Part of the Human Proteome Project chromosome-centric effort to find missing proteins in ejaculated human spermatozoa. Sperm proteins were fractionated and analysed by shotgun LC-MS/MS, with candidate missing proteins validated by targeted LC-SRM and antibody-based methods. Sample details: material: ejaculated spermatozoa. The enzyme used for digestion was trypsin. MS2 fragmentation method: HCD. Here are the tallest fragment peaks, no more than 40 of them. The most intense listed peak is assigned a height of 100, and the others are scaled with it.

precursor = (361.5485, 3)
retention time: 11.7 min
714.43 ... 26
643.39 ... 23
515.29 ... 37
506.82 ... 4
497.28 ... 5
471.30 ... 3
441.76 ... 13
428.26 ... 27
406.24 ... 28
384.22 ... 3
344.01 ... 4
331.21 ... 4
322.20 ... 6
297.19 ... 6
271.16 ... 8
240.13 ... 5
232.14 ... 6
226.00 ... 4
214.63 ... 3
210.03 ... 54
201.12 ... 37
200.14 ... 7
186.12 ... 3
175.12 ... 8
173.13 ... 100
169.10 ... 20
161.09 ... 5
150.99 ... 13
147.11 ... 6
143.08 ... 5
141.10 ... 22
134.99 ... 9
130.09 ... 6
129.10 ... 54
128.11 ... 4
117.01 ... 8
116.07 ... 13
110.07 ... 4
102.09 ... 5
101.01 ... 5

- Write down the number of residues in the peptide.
  It has 11 residues.

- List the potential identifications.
  SLAPAKSPVGR
ID confidence: 99%
Other possibilities: -

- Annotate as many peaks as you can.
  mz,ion
175.12,y1
232.14,y2
331.21,y3
428.26,y4
214.63,y4^2
515.29,y5
643.39,y6
322.20,y6^2
714.43,y7
406.24,y8^2
271.16,y8^3
441.76,y9^2
201.12,b2
497.28,y5-18
173.13,a2
141.10,AP-28 internal
169.10,AP internal
200.14,AK internal
240.13,APA internal
297.19,PAK internal
384.22,PAKS internal